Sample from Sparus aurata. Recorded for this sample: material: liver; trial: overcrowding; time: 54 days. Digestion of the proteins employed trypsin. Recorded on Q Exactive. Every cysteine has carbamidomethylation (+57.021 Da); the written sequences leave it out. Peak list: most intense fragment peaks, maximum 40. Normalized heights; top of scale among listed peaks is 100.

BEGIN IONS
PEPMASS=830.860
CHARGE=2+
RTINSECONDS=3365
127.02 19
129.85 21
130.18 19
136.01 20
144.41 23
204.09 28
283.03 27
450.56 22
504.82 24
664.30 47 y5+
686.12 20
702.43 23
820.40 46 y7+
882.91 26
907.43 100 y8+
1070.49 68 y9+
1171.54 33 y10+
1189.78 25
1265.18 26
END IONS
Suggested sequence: GSTEDTYSGVTDCIR (highly likely, 90%)
Mods: only the fixed ones
Taxon: Sparus aurata
Residues whose order the peaks leave open: G1-D5, G9-V10, T11-R15